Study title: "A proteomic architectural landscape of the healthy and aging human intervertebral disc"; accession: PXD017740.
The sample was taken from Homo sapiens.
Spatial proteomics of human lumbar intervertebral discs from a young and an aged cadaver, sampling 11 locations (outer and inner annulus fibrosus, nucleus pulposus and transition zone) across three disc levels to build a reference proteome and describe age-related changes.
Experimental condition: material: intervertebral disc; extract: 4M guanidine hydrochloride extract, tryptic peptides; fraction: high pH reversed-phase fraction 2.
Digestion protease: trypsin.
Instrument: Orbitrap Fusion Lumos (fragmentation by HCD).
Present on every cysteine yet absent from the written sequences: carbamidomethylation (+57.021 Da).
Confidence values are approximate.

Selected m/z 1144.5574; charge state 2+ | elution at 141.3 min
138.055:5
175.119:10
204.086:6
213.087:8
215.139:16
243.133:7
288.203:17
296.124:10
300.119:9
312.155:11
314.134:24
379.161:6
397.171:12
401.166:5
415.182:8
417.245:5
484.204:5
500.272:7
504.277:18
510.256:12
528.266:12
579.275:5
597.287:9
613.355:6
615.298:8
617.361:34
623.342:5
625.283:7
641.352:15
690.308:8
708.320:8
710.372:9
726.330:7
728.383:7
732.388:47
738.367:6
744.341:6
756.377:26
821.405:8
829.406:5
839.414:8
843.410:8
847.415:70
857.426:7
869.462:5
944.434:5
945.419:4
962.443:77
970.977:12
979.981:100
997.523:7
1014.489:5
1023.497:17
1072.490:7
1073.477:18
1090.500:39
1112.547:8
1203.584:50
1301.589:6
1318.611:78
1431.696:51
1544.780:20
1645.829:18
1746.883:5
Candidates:
#1 EISPDTTLLDLQN[+0.9840]N[+0.9840]DISELR (confidence 0.99)
Modifications: deamidation on N13 and deamidation on N14
Elemental formula: C96H158N24O40
Theoretical neutral mass: 2287.1067 Da
Mass error: -2.8 ppm
Intensity explained: 82%
Bond coverage: 17 of 19
Protein match: Biglycan (BGN, P21810)
Location: 87-106
Organism: Homo sapiens
Fragment annotation: {"y1 +R": 175.119, "y2 +L": 288.203, "y3 +E": 417.245, "y4 +S": 504.277, "y5 +I": 617.361, "y6 +D": 732.388, "y7 +N[+0.9840]": 847.415, "y8 +N[+0.9840]": 962.443, "y9 +Q": 1090.500, "y10 +L": 1203.584, "y11 +D": 1318.611, "y12 +L": 1431.696, "y13 +L": 1544.780, "y14 +T": 1645.829, "y15 +T": 1746.883, "y17^2 +PD": 979.981, "y18^2 +S": 1023.497, "b2 +EI": 243.133, "b7": 744.341, "b8 +L": 857.426, "y7-H2O": 829.406, "y8-H2O": 944.434, "y8-NH3": 945.419, "y9-H2O": 1072.490, "y9-NH3": 1073.477, "y11-NH3": 1301.589, "y17-H2O^2": 970.977, "y18-H2O^2": 1014.489, "b3-H2O": 312.155, "b6-H2O": 625.283, "b7-H2O": 726.330, "b8-H2O": 839.414, "a2": 215.139, "int. PD": 213.087, "int. PDT-H2O": 296.124, "int. SPD": 300.119, "int. PDT": 314.134, "int. SPDT": 401.166, "int. PDTT": 415.182, "int. PDTTL": 528.266, "int. PDTTLL": 641.352}